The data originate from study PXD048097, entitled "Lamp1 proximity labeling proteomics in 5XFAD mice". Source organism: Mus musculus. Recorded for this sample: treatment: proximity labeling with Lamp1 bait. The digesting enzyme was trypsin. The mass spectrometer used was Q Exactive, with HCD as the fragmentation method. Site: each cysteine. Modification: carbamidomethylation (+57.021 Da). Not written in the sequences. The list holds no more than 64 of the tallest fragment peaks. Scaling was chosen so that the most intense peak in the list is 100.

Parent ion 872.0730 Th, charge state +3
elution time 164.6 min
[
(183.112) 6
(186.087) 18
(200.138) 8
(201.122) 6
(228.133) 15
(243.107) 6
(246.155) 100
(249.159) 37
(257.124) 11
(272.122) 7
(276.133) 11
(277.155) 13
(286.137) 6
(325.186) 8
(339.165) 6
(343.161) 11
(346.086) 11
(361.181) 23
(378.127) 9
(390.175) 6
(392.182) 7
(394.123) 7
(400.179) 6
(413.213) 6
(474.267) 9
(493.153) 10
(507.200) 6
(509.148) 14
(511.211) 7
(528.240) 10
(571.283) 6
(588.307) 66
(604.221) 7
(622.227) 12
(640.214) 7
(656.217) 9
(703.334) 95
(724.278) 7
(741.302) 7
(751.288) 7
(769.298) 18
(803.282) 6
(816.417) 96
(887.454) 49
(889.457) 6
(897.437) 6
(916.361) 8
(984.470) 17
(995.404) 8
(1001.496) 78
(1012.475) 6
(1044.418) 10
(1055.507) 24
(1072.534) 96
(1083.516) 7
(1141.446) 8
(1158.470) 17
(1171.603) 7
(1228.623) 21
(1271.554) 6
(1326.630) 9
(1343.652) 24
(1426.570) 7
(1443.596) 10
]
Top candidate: IYDDDFFQNLDGVANALDNIDAR
Estimated confidence: 99%
Formula: C114H168N30O41
Calculated monoisotopic mass: 2613.1983 Da
Intensity explained: 91%
Cleavages seen: 20 of 22
Species: Mus musculus
Residues the ladder does not order: I1-Y2, A22-R23
Peaks accounted for: internal AN (186.087) | internal NL-28 (200.138) | internal NL (228.133) | internal QN (243.107) | y2 (246.155) | a2 (249.159) | internal ANA (257.124) | internal DGV (272.122) | internal FQ (276.133) | b2 (277.155) | internal LDG (286.137) | y6-18(2+) (343.161) | internal DDD (346.086) | y3 (361.181) | internal DDF (378.127) | internal FQN (390.175) | b3 (392.182) | internal YDD (394.123) | internal NLDG (400.179) | y4 (474.267) | internal DDDF (493.153) | b4 (507.200) | internal YDDD (509.148) | y5-17 (571.283) | y5 (588.307) | b5-18 (604.221) | b5 (622.227) | y6 (703.334) | a6 (741.302) | b6-18 (751.288) | b6 (769.298) | y7 (816.417) | y8 (887.454) | b7 (916.361) | y9-17 (984.470) | y9 (1001.496) | b8 (1044.418) | y10-17 (1055.507) | y10 (1072.534) | b9-17 (1141.446) | b9 (1158.470) | y11 (1171.603) | y12 (1228.623) | b10 (1271.554) | y13-17 (1326.630) | y13 (1343.652) | b12-17 (1426.570) | b12 (1443.596)